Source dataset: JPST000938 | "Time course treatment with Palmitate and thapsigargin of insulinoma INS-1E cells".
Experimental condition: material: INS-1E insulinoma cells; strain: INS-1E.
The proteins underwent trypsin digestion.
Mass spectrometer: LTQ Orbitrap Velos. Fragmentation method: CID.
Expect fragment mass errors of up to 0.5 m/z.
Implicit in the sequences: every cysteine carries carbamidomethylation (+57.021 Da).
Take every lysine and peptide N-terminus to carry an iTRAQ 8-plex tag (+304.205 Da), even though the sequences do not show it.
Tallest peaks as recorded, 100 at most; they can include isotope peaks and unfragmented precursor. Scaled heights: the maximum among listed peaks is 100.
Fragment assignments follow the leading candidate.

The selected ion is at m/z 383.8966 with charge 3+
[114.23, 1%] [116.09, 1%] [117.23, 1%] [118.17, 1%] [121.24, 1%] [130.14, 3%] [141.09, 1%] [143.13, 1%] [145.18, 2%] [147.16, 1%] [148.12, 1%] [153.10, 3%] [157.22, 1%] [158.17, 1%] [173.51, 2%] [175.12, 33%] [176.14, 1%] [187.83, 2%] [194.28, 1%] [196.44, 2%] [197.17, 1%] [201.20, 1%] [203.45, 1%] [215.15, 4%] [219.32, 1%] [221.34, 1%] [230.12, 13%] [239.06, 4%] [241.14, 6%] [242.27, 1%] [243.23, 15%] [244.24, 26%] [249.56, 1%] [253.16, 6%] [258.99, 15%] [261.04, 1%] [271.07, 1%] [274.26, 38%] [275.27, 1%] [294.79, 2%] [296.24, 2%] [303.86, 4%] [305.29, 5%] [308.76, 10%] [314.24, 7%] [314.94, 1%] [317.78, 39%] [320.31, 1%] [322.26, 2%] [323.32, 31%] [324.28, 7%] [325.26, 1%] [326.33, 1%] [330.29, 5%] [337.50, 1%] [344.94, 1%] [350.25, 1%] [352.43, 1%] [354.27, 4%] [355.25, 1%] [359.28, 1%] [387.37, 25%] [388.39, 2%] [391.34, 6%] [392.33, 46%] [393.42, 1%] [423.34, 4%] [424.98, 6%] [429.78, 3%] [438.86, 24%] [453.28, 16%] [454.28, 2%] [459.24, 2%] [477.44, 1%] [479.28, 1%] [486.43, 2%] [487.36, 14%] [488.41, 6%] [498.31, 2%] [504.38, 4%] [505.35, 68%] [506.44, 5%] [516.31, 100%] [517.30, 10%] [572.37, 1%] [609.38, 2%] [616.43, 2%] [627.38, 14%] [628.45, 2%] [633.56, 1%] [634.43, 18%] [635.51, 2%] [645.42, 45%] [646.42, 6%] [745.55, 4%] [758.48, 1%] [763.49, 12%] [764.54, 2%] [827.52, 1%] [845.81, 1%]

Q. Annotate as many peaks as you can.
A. 516.31 [y4]; 505.35 [b2]; 392.33 [b1]; 645.42 [y5]; 317.78 [b3 2+]; 274.26 [y2]; 175.12 [y1]; 323.32 [y5 2+]; 387.37 [y3]; 438.86 [b5 2+]; 634.43 [b3]; 258.99 [y4 2+]; 627.38 [y5-H2O]; 487.36 [b2-H2O]; 763.49 [b4]; 517.30 [y4 isotope]; 314.24 [y5-H2O 2+]; 646.42 [y5 isotope]; 506.44 [b2 isotope]; 429.78 [b5-H2O 2+]; 635.51 [b3 isotope]; 616.43 [b3-H2O]; 388.39 [y3 isotope]; 764.54 [b4 isotope]; 628.45 [y5-H2O isotope]; 393.42 [b1 isotope]

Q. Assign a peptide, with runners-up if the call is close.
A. SIEEIVR (prob. 95%)

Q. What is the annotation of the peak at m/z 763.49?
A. Assignment for m/z 763.49: b4, i.e. the first 4 residues (SIEE), charge 1+.